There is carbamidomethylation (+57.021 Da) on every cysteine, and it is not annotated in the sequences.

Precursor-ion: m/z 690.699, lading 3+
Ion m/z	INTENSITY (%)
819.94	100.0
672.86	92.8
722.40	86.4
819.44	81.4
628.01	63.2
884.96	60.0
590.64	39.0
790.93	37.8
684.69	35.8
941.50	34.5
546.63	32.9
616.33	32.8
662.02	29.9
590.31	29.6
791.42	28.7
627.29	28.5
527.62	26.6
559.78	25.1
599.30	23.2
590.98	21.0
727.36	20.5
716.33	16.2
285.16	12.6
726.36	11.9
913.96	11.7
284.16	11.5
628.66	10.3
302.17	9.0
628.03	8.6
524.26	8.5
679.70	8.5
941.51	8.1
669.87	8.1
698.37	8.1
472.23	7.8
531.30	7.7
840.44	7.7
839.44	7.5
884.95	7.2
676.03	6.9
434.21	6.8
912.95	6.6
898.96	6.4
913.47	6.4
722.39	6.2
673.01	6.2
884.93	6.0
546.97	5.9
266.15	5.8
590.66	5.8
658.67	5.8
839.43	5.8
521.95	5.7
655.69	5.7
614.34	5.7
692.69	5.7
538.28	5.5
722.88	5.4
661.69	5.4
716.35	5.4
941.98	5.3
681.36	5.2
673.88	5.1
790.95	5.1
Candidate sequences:
1) STLMGHVLIASGAVSDREAR (99%)
Monoisotopic mass: 2069.0688 Da; Explained intensity: 71%; Protein match: Elongation factor 1-alpha (tuf, A0ABY6HQ50); Residues: 21-40; Neutral mass: 2069.075 Da; Residues whose order the peaks leave open: S11-D16, R17-E18, A19-R20
Ion assignments: 266.15 y4(2+), 284.16 b3-H2O, 302.17 b3, 472.23 b5-H2O, 524.26 y10(2+), 531.30 y4, 559.78 y11(2+), 590.31 y17(3+), 590.64 y17(3+) isotope, 599.30 a6, 616.33 y12(2+), 627.29 b6, 628.01 y18(3+), 661.69 y19(3+), 672.86 y13(2+), 684.69 precursor-H2O(3+), 698.37 a7, 716.33 y6-NH3, 722.40 y14(2+), 726.36 b7, 790.93 y15(2+), 819.44 y16(2+), 819.94 y16(2+) isotope, 839.44 b8, 840.44 b8 isotope, 884.96 y17(2+), 912.95 b18(2+), 941.50 y18(2+)

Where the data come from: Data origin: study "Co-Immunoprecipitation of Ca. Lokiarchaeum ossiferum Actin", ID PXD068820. Sample: Candidatus Lokiarchaeum ossiferum. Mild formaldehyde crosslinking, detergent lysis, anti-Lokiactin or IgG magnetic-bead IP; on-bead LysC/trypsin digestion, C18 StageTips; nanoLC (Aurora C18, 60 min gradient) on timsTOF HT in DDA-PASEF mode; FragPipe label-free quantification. Sample conditions: material: formaldehyde-crosslinked cell lysate; treatment: IgG beads (control); extract: immunoprecipitation, on-bead digest. For digestion, trypsin was used. Data were collected on timsTOF HT.